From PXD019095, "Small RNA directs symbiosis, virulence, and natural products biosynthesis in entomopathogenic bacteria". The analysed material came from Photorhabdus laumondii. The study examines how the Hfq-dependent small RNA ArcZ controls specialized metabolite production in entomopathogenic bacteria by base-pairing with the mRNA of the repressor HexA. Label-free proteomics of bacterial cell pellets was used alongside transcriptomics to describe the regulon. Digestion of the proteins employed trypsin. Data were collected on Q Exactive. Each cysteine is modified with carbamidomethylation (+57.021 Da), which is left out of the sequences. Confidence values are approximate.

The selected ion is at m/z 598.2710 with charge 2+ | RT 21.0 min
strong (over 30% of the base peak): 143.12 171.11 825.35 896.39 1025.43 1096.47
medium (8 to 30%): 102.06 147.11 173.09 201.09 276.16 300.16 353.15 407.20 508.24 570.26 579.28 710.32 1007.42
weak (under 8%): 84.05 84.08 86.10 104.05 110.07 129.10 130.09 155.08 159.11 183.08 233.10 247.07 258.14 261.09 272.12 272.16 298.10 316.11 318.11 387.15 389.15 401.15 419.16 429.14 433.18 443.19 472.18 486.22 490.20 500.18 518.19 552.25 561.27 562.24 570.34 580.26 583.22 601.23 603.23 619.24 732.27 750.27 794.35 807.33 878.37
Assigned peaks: 147.11 y1 +K, 276.16 y2 +E, 407.20 y3 +M, 508.24 y4 +T, 579.28 y5 +A, 710.32 y6 +M, 825.35 y7 +D, 896.39 y8 +A, 1025.43 y9 +E, 1096.47 y10 +A, 171.11 b2 +VA, 300.16 b3 +E, 486.22 b5 +AD, 129.10 y1-H2O, 130.09 y1-NH3, 258.14 y2-H2O, 561.27 y5-H2O, 807.33 y7-H2O, 878.37 y8-H2O, 1007.42 y9-H2O, 143.12 a2, 272.16 a3, 155.08 internal AT-H2O, 173.09 internal AT, 183.08 internal AE-H2O, 201.09 internal AE, 233.10 internal TM, 247.07 internal DM, 261.09 internal ME, 272.12 internal AEA, 298.10 internal EAD-H2O, 316.11 internal EAD, 318.11 internal ADM, 387.15 internal AEAD, 389.15 internal ADMA, 419.16 internal DMAT, 433.18 internal ATME, 84.05 imm E-H2O, 84.08 imm K-NH3, 102.06 imm E, 104.05 imm M
What it could be:
- VAEADMATMEK (confident)
Chemical formula: C48H82N12O19S2
Precursor error: +1.2 ppm
Share of listed intensity explained: 88%
Backbone bonds with an ion: 10 of 10
Protein: Leucine--tRNA ligase (leuS, Q7N755)
Position in protein: 290-300
Taxon: Photorhabdus laumondii
Order not fixed by the main ion series: none